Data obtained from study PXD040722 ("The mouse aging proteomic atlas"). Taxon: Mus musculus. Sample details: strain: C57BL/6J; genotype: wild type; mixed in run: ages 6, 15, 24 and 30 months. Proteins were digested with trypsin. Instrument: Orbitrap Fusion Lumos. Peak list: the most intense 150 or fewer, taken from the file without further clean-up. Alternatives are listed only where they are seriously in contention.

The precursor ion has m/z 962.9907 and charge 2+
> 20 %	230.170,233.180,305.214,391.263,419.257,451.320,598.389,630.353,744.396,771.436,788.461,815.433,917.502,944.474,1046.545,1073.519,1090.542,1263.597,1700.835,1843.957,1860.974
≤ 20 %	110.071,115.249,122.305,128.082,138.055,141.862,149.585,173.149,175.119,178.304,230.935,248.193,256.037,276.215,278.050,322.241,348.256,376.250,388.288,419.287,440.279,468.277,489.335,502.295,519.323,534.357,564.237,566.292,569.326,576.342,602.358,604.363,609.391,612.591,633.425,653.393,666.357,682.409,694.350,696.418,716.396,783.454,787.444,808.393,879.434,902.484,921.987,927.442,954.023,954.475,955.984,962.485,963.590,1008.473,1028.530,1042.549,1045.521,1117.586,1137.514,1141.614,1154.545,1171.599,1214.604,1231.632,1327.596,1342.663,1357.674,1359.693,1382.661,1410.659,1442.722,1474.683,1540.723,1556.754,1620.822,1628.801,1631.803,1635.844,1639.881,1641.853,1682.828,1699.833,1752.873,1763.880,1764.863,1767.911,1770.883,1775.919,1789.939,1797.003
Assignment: [TMTpro]-NM[Oxidation]QNAEEW[Trp->Kynurenin]FK[TMTpro] (strong, 90%)
Modified residues: a TMTpro tag on the N-terminus, oxidation on M2, oxidation to kynurenine on W8 and a TMTpro tag on K10
Precursor mass error: +1.2 ppm
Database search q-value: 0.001
From protein: Neurofilament light polypeptide (Nefl, P08551)
Location: 273-282
Fragment assignments:
y1: 451.320
y2: 598.389
y3: 788.461
y4: 917.502
y5: 1046.545
y6: 1117.586
y7: 1231.632
y8: 1359.693
b1: 419.257
b2: 566.292
b3: 694.350
b4: 808.393
b5: 879.434
b6: 1008.473
b7: 1137.514
b8: 1327.596
y3-NH3: 771.436
y5-H2O: 1028.530
y7-NH3: 1214.604
y8-NH3: 1342.663
y9-CH4SO: 1442.722
b2-CH4SO: 502.295
b3-CH4SO: 630.353
b4-CH4SO: 744.396
b5-CH4SO: 815.433
b6-CH4SO: 944.474
b7-CH4SO: 1073.519
b8-CH4SO: 1263.597
b9-CH4SO: 1410.659
a1: 391.263
a3: 666.357
p-NH3²⁺: 954.475
tag ion: 305.214